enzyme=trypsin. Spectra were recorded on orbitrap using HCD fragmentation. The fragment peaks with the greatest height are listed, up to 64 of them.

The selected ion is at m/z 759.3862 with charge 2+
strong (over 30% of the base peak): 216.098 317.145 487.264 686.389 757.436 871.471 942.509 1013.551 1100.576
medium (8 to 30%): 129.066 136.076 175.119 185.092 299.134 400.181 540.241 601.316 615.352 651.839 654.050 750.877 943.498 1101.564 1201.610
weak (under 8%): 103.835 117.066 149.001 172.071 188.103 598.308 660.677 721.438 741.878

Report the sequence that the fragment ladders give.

Charge 2+ and m/z 759.3862 put the neutral mass of the precursor at 1516.758 Da.

y-ion ladder, read starting at the C-terminus, from H2O plus a proton (19.018):
y1 175.119: +156.101 = R
y(n) 487.264: +312.145 = residues left unassigned
y(n) 615.352: +128.088 = K
y(n) 686.389: +71.037 = A
y(n) 757.436: +71.047 = A
y(n) 871.471: +114.035 = N
y(n) 942.509: +71.038 = A
y(n) 1013.551: +71.042 = A
y(n) 1100.576: +87.025 = S
y(n) 1201.610: +101.034 = T
Taking the last y ion from MH+ leaves 316.16 = residues left unassigned

Start at 1.007 (a proton) and follow the b series from the N-terminus:
b2 216.098: +215.091 = a mass that would fit N + T, or Q + S
b3 317.145: +101.047 = T

Putting the steps together: <gap 215.091>TTSAANAAK<gap 312.145>R. This is not a full sequence.

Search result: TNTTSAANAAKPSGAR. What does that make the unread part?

215.091: TN, 215.091 by calculation
312.145: PSGA, 312.143 by calculation
Calculated mass 1516.759 Da; observed 1516.758 Da.

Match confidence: 99%
Ions assigned:
internal GA	129.066
y(1)	175.119
internal PS	185.092
a(2)	188.103
b(2)	216.098
b(3)-H2O	299.134
b(3)	317.145
b(4)-H2O	400.181
y(5)	487.264
y(13)++	601.316
y(6)	615.352
y(14)++	651.839
y(7)	686.389
parent-NH3++	750.877
y(8)	757.436
y(9)	871.471
y(10)	942.509
y(11)	1013.551
y(12)	1100.576
y(13)	1201.610